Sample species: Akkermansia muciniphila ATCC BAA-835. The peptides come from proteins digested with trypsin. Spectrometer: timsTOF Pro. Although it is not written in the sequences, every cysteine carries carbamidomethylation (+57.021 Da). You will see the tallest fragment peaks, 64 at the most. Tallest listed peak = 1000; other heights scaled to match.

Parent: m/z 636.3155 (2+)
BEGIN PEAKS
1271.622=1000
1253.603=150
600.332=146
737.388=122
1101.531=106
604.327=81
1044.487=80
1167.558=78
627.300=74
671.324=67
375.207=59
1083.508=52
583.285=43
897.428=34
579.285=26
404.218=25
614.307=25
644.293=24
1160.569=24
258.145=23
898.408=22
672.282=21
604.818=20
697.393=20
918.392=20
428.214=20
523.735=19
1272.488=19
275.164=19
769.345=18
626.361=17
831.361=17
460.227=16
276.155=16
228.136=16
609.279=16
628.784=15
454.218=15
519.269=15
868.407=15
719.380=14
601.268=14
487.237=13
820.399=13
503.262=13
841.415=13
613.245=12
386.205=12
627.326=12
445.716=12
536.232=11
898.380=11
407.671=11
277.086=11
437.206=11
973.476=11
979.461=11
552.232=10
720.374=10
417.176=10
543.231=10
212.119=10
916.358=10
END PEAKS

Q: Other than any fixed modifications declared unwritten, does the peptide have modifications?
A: No, nothing to report.

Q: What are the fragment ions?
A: 228.136 b2; 258.145 y2-H2O; 276.155 y2; 375.207 b3; 386.205 y3-H2O; 404.218 y3; 579.285 y9 2+; 600.332 y5; 627.300 precursor-H2O 2+; 644.293 a5; 672.282 b5; 719.380 y6-H2O; 720.374 y6-NH3; 737.388 y6; 769.345 b6; 868.407 b7; 897.428 y7; 979.461 b8-NH3; 1044.487 y8; 1271.622 precursor

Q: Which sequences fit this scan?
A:
* NIFCHPVQEK [90%]
Probably co-isolated: GLGGASCGPGPMGR, charge 2, m/z 637.29; its peaks: 614.307 y6; 671.324 y7; 831.361 y8; 918.392 y9